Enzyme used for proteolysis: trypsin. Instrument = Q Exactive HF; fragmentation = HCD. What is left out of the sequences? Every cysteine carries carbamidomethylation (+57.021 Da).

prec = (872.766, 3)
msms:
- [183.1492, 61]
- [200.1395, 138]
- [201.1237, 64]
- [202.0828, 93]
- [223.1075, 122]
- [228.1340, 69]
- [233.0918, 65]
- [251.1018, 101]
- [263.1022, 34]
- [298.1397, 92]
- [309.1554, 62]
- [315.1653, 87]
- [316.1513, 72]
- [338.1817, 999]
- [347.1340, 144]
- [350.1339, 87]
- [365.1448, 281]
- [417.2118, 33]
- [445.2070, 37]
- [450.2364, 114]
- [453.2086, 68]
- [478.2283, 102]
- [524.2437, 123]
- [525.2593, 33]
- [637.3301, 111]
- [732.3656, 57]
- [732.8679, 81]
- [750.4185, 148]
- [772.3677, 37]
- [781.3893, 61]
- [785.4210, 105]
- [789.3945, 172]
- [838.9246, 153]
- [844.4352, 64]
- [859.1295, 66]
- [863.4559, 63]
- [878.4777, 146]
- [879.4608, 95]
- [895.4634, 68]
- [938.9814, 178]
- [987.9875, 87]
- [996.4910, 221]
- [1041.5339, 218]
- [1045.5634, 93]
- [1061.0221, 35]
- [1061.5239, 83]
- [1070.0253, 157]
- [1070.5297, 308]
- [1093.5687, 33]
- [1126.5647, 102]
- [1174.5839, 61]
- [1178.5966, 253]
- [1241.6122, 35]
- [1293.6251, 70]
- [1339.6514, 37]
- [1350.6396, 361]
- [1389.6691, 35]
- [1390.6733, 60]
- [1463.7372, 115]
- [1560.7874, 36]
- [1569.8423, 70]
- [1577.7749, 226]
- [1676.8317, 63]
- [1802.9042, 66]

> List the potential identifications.
  YSNLFDSLVNLGDHYQLLADYR	near certain, 99%

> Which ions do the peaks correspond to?
338.1817 is y(2), 453.2086 is y(3), 524.2437 is y(4), 637.3301 is y(5), 750.4185 is y(6), 878.4777 is y(7), 1041.5339 is y(8), 1178.5966 is y(9), 1293.6251 is y(10), 1350.6396 is y(11), 1463.7372 is y(12), 732.3656 is y(12)^2, 1577.7749 is y(13), 789.3945 is y(13)^2, 1676.8317 is y(14), 838.9246 is y(14)^2, 895.4634 is y(15)^2, 938.9814 is y(16)^2, 996.4910 is y(17)^2, 1070.0253 is y(18)^2, 1126.5647 is y(19)^2, 251.1018 is b(2), 365.1448 is b(3), 478.2283 is b(4), 987.9875 is y(17)-NH3^2, 1061.0221 is y(18)-H2O^2, 1061.5239 is y(18)-NH3^2, 1174.5839 is y(20)-H2O^2, 233.0918 is b(2)-H2O, 347.1340 is b(3)-H2O, 223.1075 is a(2), 450.2364 is a(4), 200.1395 is internal NL-CO, 201.1237 is internal SL, 202.0828 is internal SN, 228.1340 is internal NL, 263.1022 is internal FD, 298.1397 is internal DSL-H2O, 315.1653 is internal SNL, 316.1513 is internal DSL, 350.1339 is internal FDS, 732.8679 is y(12)^2 iso1, 1070.5297 is y(18)^2 iso1